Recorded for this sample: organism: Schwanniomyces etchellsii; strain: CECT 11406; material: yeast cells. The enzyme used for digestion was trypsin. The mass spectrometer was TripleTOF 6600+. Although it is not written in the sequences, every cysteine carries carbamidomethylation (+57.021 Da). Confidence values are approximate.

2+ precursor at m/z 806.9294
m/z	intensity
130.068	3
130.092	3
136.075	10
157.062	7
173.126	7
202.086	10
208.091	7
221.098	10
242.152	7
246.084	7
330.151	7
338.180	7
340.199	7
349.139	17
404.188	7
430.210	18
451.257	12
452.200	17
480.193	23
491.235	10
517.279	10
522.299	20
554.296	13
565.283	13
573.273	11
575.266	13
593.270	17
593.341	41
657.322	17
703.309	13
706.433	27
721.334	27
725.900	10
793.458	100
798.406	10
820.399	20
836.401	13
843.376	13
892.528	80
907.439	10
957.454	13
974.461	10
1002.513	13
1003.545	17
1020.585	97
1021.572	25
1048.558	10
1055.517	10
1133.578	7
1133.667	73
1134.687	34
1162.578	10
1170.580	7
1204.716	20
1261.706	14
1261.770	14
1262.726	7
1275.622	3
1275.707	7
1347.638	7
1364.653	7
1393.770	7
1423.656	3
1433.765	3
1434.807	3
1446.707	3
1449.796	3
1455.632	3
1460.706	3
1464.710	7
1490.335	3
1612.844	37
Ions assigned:
mz,ion
136.08,Y immonium
338.18,y2
452.20,a5
480.19,b5
522.30,y4
565.28,a6
575.27,b6-H2O
593.27,b6
593.34,y5
703.31,b7-H2O
706.43,y6
721.33,b7
793.46,y7
798.41,precursor-NH3²⁺
820.40,b8
892.53,y8
907.44,b9
1002.51,b10-H2O
1003.55,y9-NH3
1020.59,y9
1133.67,y10
1162.58,b12
1204.72,y11
1261.71,y12
1449.80,y14
1612.84,precursor
Best hit: YGMGALQVSIAALYR - high, 99%
Chemical formula: C73H117N19O20S; Monoisotopic mass: 1611.8443 Da; Share of listed intensity explained: 64%; Bond coverage: 12 of 14; Precursor neutral mass: 1611.844 Da; Residues whose order the peaks leave open: G2-M3, Y14-R15